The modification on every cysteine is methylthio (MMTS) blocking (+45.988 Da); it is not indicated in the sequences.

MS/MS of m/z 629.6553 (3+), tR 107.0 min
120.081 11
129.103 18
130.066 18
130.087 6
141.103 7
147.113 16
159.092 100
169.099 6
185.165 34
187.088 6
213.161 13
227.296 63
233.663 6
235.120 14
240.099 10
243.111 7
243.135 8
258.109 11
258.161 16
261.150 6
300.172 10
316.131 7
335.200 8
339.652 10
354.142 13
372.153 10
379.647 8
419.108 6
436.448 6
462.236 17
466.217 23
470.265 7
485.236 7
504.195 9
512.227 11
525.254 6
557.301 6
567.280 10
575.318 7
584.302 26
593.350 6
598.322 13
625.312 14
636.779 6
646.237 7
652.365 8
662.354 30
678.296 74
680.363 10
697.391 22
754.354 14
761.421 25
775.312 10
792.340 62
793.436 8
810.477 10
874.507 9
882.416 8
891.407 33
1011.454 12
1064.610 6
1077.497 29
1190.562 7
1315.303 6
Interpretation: VLEQNILWVNPDCGLK (99%)
Modifications: only the fixed ones
Molecular formula: C84H135N21O24S2
Intensity explained: 60%
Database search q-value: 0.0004
Peak annotations:
120.081 11 unassigned
129.103 18 y1-H2O
130.066 18 unassigned
130.087 6 y1-NH3
141.103 7 unassigned
147.113 16 y1
159.092 100 imm(W)
169.099 6 unassigned
185.165 34 a2
187.088 6 unassigned
213.161 13 b2
227.296 63 unassigned
233.663 6 unassigned
235.120 14 unassigned
240.099 10 internal EQ-H2O
243.111 7 internal QN
243.135 8 internal LE
258.109 11 internal EQ
258.161 16 unassigned
261.150 6 unassigned
300.172 10 internal LW
316.131 7 unassigned
335.200 8 unassigned
339.652 10 y6^2
354.142 13 internal EQN-H2O
372.153 10 internal EQN
379.647 8 unassigned
419.108 6 internal PDCG
436.448 6 unassigned
462.236 17 unassigned
466.217 23 y4
470.265 7 b4
485.236 7 internal LEQN
504.195 9 unassigned
512.227 11 unassigned
525.254 6 unassigned
557.301 6 unassigned
567.280 10 b5-NH3
575.318 7 unassigned
584.302 26 b5
593.350 6 unassigned
598.322 13 unassigned
625.312 14 unassigned
636.779 6 unassigned
646.237 7 unassigned
652.365 8 unassigned
662.354 30 unassigned
678.296 74 y6
680.363 10 b6-NH3
697.391 22 b6
754.354 14 unassigned
761.421 25 unassigned
775.312 10 y7-NH3
792.340 62 y7
793.436 8 unassigned
810.477 10 b7
874.507 9 unassigned
882.416 8 unassigned
891.407 33 y8
1011.454 12 unassigned
1064.610 6 unassigned
1077.497 29 y9
1190.562 7 y10
1315.303 6 unassigned

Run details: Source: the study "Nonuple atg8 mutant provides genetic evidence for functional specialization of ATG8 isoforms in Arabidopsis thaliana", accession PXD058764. Sample from Arabidopsis thaliana. The sample: strain: Col-0; material: seedlings, 7-day-old; extract: streptavidin pull-down of biotinylated proteins, on-bead trypsin digest. Enzymatic digestion was performed using trypsin. Spectra from Orbitrap Exploris 480, fragmentation method HCD.